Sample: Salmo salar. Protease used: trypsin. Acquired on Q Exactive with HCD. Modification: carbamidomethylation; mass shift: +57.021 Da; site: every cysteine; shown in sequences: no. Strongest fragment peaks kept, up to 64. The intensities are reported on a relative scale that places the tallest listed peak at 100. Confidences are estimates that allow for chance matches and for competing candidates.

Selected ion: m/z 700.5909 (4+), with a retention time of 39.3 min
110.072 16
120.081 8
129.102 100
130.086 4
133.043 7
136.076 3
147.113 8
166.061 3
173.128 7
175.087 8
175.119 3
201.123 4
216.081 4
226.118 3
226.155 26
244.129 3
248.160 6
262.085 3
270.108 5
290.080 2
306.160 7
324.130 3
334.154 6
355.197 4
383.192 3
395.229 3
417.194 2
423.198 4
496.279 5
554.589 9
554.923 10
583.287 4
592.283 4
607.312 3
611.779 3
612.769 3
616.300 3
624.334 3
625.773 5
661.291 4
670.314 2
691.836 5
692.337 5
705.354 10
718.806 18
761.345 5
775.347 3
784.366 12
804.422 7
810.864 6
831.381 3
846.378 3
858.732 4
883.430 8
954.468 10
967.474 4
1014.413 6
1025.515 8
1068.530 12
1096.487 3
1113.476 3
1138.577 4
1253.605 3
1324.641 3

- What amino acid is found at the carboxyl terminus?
  Lysine, K.

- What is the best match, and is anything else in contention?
  PKPDGLSEHYDVHADIAAVCQTFTK - high

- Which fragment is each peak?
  {"imm(H)": 110.072, "imm(F)": 120.081, "y1-H2O": 129.102, "y1-NH3": 130.086, "imm(C(cam))": 133.043, "imm(Y)": 136.076, "y1": 147.113, "b2": 226.155, "y2": 248.160, "internal PDG": 270.108, "internal HAD": 324.130, "internal PDGL": 383.192, "y3": 395.229, "internal DVHA": 423.198, "y4": 496.279, "b15(3+)": 554.589, "b15(3+) iso1": 554.923, "b16(3+)": 592.283, "y5-NH3": 607.312, "b11-NH3(2+)": 611.779, "y5": 624.334, "y6": 784.366, "b15(2+)": 831.381, "y23(3+)": 858.732, "y7": 883.430, "y8": 954.468, "y9": 1025.515, "y10": 1138.577, "y11": 1253.605, "y12": 1324.641}

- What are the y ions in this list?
  y1, y2, y3, y4, y5, y6, y7, y8, y9, y10, y11, y12 and y23.

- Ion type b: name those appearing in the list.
  b2, b15 and b16.